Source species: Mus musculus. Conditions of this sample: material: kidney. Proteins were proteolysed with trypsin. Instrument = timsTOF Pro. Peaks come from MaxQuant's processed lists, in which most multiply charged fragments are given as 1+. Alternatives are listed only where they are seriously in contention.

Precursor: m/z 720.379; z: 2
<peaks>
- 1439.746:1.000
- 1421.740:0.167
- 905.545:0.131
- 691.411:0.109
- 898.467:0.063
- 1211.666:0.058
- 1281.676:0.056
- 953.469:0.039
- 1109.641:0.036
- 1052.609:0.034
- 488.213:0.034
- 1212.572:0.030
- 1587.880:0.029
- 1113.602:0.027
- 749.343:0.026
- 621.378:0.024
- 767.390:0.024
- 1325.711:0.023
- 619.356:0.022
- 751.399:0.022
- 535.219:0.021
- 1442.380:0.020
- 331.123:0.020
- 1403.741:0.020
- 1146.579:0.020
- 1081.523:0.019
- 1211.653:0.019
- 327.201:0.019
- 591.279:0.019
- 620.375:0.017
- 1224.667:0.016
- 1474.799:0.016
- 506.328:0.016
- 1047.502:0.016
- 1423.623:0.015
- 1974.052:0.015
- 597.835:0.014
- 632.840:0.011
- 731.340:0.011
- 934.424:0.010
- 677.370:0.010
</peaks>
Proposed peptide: SAGDGFK[+86.0368]ANLVFK 0.90
Mods: hydroxyisobutyrylation on K7 | Monoisotopic mass: 1438.7456 Da | Share of listed intensity explained: 68% | Cleavages seen: 10 of 12 | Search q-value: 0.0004 | Taxon: Mus musculus | Measured neutral mass: 1438.743 Da
Marked peaks: {"y4": 506.328, "y5": 620.375, "y6": 691.411, "y7": 905.545, "y8": 1052.609, "y9": 1109.641, "y10": 1224.667, "y11": 1281.676, "b4": 331.123, "b6": 535.219, "b7": 749.343, "b9": 934.424, "b10": 1047.502, "b11": 1146.579, "y11-NH3++": 632.840, "b7-H2O": 731.340, "prec": 1439.746, "int(NLV)": 327.201}